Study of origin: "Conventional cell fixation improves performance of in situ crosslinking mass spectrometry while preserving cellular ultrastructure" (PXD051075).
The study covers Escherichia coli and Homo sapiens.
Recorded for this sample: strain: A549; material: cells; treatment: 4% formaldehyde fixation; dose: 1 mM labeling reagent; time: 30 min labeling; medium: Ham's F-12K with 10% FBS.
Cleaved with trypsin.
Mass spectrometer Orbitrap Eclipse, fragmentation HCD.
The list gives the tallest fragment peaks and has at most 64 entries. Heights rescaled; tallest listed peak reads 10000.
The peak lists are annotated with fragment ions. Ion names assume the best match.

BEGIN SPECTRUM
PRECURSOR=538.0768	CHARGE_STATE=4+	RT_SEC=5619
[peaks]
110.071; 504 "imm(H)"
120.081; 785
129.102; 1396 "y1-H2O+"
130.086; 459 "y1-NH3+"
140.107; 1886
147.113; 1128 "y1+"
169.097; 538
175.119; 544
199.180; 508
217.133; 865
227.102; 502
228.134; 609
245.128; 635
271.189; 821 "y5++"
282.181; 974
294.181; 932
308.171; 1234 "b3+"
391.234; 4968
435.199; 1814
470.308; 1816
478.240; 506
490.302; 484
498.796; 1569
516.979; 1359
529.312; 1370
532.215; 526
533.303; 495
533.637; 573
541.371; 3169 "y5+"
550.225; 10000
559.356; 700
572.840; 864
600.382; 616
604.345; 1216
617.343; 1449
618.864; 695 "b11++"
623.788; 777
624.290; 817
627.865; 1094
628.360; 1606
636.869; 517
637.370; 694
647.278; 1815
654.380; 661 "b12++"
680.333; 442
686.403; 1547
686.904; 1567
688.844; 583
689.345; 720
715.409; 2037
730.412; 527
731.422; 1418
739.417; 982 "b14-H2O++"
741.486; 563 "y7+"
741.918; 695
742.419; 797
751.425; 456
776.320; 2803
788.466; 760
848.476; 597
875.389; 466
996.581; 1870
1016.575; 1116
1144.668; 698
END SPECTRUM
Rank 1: VAHPIRPK(prop)PPSATSIPAILK
How sure: 0.30